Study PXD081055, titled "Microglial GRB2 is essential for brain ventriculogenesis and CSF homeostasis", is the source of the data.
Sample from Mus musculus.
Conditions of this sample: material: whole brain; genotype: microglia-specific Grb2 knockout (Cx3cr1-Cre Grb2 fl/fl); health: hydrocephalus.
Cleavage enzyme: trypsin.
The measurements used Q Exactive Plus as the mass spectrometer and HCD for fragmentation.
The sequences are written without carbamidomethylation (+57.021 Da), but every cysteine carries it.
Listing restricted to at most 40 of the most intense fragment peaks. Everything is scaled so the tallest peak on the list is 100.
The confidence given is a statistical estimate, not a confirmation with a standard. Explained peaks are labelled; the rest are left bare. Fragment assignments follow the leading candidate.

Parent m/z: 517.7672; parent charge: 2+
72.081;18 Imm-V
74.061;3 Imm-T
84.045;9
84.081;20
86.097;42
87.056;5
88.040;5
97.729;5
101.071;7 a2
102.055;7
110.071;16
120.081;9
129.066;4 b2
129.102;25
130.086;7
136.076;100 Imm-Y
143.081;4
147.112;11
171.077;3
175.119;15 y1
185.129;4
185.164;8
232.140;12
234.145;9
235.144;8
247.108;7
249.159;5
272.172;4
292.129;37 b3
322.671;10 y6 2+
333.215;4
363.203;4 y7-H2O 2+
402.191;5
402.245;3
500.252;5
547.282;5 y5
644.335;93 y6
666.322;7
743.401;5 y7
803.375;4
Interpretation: GAYVPSSPTR 99%
Elemental formula: C45H71N13O15
Calculated mass: 1033.5193 Da
Mass error: +0.6 ppm
Share of listed intensity explained: 54%
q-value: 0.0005
Protein's organism: Mus musculus
Neutral mass: 1033.520 Da
Residues the ladder does not order: G1-A2, S6-T9